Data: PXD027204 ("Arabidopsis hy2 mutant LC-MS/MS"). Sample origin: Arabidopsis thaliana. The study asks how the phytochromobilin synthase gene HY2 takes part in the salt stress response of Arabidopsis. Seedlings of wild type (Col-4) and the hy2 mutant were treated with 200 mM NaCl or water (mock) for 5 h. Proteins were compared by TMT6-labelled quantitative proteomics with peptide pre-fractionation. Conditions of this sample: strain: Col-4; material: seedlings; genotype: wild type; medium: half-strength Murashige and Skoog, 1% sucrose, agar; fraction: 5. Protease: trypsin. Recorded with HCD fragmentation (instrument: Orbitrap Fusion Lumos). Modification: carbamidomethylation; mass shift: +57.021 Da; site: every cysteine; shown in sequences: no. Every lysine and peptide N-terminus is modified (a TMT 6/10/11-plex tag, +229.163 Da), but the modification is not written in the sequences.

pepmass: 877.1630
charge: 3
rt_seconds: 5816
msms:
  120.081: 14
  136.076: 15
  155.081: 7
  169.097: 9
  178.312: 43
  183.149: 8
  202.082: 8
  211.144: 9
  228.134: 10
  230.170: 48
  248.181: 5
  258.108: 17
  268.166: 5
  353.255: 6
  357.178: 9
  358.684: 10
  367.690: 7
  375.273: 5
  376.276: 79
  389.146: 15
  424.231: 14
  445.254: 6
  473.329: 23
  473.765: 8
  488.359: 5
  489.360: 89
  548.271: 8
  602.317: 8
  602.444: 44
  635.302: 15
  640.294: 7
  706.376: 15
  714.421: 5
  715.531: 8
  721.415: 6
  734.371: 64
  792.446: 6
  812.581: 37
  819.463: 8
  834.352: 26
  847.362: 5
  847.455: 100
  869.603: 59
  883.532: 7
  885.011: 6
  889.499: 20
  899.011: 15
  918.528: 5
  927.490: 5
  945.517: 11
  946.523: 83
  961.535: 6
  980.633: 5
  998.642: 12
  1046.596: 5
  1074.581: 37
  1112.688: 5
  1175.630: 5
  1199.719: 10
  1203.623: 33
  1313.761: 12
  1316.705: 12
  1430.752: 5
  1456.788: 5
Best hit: TGCSVLVQELNSNEGPLILK
Estimated probability: 99%
Elemental formula: C109[13C]8H199N27[15N]2O36S
Matched intensity: 73%
Cleavages seen: 17 of 19
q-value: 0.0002
Measured neutral mass: 2628.467 Da
Residues the ladder does not order: T1-C3
Peak identities: 847.455: b6, 489.360: y2, 946.523: b7, 376.276: y1, 734.371: b5, 869.603: y6, 230.170: intact tag, 602.444: y3, 1074.581: b8, 812.581: y5, 1203.623: b9, 258.108: QE internal, 635.302: b4, 706.376: a5, 1316.705: b10, 998.642: y7, 1313.761: y10, 1199.719: y9, 228.134: VQ internal, 211.144: PL internal, 357.178: VQE internal, 183.149: PL-CO internal, 202.082: NS internal, 819.463: a6, 715.531: y4, 548.271: b3, 155.081: GP internal, 980.633: y7-H2O, 1430.752: b11, 268.166: GPL internal, 1175.630: a9, 918.528: a7, 1112.688: y8